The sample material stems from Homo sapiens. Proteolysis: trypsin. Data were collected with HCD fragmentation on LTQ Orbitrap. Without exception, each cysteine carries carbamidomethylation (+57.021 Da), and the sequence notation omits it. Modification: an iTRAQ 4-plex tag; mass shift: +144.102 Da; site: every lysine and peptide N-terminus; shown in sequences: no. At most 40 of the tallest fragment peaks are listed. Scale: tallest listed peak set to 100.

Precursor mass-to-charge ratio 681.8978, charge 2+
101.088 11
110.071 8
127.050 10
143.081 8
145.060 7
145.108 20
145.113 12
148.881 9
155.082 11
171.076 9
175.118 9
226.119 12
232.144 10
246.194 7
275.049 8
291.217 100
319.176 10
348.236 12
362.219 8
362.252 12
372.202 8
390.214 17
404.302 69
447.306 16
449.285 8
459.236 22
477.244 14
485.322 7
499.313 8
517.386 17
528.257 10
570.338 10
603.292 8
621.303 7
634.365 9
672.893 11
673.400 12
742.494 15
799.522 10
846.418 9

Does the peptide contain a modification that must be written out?
No, there is none to report.

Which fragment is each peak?
291.22 = y1, 404.30 = y2, 517.39 = y3, 742.49 = y5, 799.52 = y6, 232.14 = b1, 319.18 = b2, 390.21 = b3, 477.24 = b4, 621.30 = b6, 846.42 = b8, 372.20 = b3-H2O, 459.24 = b4-H2O, 603.29 = b6-H2O, 362.22 = a3, 672.89 = parent-H2O²⁺, 127.05 = SG-H2O internal, 145.06 = SG internal, 155.08 = GP internal, 226.12 = PQ internal, 673.40 = parent-H2O²⁺ 13C

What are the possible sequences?
SSASSGPQILK 99%

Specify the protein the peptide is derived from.
Integrin alpha-5 (ITGA5, P08648), residues 900 to 910.

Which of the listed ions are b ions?
b1, b2, b3, b4, b6 and b8.

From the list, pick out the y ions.
y1, y2, y3, y5 and y6.